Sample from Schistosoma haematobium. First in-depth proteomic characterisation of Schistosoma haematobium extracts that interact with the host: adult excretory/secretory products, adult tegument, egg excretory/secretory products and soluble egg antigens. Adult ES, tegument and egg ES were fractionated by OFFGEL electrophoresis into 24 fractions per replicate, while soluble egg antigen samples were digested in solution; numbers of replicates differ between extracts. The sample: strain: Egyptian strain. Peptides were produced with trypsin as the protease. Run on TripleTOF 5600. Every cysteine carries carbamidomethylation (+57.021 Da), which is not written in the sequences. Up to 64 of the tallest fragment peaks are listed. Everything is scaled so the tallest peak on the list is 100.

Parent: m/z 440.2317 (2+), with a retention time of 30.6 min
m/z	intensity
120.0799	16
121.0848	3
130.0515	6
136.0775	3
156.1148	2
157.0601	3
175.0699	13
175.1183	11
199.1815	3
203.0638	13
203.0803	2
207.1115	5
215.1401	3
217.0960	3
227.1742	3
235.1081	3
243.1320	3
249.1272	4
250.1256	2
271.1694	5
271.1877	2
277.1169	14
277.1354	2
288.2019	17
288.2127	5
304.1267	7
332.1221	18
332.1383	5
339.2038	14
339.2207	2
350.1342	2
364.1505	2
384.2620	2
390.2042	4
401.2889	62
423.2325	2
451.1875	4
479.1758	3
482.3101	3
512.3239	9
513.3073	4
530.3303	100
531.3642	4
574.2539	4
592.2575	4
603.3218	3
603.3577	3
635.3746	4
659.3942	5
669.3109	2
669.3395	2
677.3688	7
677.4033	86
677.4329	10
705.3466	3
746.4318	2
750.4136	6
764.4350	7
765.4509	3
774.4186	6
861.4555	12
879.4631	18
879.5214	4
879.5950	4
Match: DSFELIR
Posterior probability: 99%
PTMs: none | Elemental formula: C39H62N10O13 | Calculated mass: 878.4498 Da | Precursor error: -1.1 ppm | Intensity explained: 78% | Protein match: Dyp-type peroxidase C-terminal domain-containing protein (MS3_00009371, A0A922IJZ1) | Measured neutral mass: 878.449 Da
Peak labels:
120.0799	16	F immonium
121.0848	3	F immonium M+1
130.0515	6	unassigned
136.0775	3	unassigned
156.1148	2	unassigned
157.0601	3	unassigned
175.0699	13	a2
175.1183	11	y1
199.1815	3	LI-CO internal
203.0638	13	b2
203.0803	2	unassigned
207.1115	5	SF-CO internal
215.1401	3	EL-CO internal
217.0960	3	SF-H2O internal
227.1742	3	LI internal
235.1081	3	SF internal
243.1320	3	EL internal
249.1272	4	unassigned
250.1256	2	unassigned
271.1694	5	unassigned
271.1877	2	unassigned
277.1169	14	FE internal
277.1354	2	unassigned
288.2019	17	y2
288.2127	5	unassigned
304.1267	7	unassigned
332.1221	18	b3-H2O
332.1383	5	unassigned
339.2038	14	y5^2
339.2207	2	unassigned
350.1342	2	b3
364.1505	2	SFE internal
384.2620	2	y3-NH3
390.2042	4	FEL internal
401.2889	62	y3
423.2325	2	unassigned
451.1875	4	unassigned
479.1758	3	b4
482.3101	3	unassigned
512.3239	9	y4-H2O
513.3073	4	y4-NH3
530.3303	100	y4
531.3642	4	unassigned
574.2539	4	b5-H2O
592.2575	4	b5
603.3218	3	unassigned
603.3577	3	unassigned
635.3746	4	unassigned
659.3942	5	y5-H2O
669.3109	2	unassigned
669.3395	2	unassigned
677.3688	7	unassigned
677.4033	86	y5
677.4329	10	unassigned
705.3466	3	b6
746.4318	2	y6-H2O
750.4136	6	unassigned
764.4350	7	y6
765.4509	3	unassigned
774.4186	6	unassigned
861.4555	12	unassigned
879.4631	18	parent
879.5214	4	unassigned
879.5950	4	unassigned